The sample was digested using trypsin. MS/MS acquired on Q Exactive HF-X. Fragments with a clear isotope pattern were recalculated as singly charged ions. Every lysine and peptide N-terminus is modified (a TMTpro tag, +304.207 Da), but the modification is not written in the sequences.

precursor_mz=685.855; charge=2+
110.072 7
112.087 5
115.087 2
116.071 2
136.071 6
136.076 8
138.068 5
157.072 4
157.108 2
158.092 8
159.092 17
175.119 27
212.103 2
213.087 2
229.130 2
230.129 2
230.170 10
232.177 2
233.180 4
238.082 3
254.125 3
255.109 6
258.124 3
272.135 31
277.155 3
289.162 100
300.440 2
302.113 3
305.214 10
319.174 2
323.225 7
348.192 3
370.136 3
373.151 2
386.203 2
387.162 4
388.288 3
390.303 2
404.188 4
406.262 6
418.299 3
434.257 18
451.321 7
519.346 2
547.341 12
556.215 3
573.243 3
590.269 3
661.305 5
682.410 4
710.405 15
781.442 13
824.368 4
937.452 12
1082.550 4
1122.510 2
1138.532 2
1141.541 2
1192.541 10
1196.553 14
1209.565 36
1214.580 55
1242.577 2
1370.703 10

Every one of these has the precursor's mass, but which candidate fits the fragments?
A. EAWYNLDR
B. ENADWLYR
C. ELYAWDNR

ELYAWDNR, listed as C. The b and y ions that match come to 3 for A, 4 for B and 12 for C.

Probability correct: 0.99
Identified fragments: 112.087: immonium R-NH3, 136.076: immonium Y, 157.108: y1-H2O, 158.092: y1-NH3, 159.092: immonium W, 175.119: y1, 230.129: int. AW-CO, 258.124: int. AW, 272.135: y2-NH3, 277.155: int. LY, 289.162: y2, 302.113: int. WD, 305.214: cleaved tag, 348.192: int. LYA, 373.151: int. AWD, 387.162: y3-NH3, 404.188: y3, 406.262: a1, 434.257: b1, 519.346: a2, 547.341: b2, 573.243: y4-NH3, 590.269: y4, 661.305: y5, 682.410: a3, 710.405: b3, 781.442: b4, 824.368: y6, 937.452: y7, 1082.550: b6, 1370.703: precursor